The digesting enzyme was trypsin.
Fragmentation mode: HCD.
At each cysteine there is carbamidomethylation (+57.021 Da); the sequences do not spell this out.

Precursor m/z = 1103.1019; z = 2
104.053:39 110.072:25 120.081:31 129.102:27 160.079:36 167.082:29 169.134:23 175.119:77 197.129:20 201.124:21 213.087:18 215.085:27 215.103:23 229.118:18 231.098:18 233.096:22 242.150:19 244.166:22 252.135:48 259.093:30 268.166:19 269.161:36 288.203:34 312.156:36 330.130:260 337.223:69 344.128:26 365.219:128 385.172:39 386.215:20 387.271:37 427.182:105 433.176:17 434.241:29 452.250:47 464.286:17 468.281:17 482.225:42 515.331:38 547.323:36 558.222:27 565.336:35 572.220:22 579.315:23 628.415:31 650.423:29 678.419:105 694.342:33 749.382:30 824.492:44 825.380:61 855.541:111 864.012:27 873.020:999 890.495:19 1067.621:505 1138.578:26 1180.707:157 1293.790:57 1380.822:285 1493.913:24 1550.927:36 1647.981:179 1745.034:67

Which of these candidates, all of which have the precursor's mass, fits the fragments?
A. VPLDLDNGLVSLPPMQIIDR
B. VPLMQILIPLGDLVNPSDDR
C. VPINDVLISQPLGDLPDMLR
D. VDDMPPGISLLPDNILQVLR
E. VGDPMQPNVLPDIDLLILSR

The answer is D.

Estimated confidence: 0.99
What each peak is: {"175.119": "y1", "288.203": "y2", "387.271": "y3", "515.331": "y4", "628.415": "y5", "855.541": "y7", "1067.621": "y9", "1180.707": "y10", "1293.790": "y11", "1380.822": "y12", "1493.913": "y13", "1550.927": "y14", "1647.981": "y15", "824.492": "y15++", "1745.034": "y16", "873.020": "y16++", "215.103": "b2", "330.130": "b3", "558.222": "b5", "825.380": "b8", "1138.578": "b11", "864.012": "y16-H2O++", "201.124": "internal-IS", "213.087": "internal-PD", "242.150": "internal-LQ", "252.135": "internal-PPG", "268.166": "internal-PGI", "344.128": "internal-DMP", "365.219": "internal-PPGI", "452.250": "internal-PPGIS", "468.281": "internal-PGISL", "565.336": "internal-PPGISL", "104.053": "imm M"}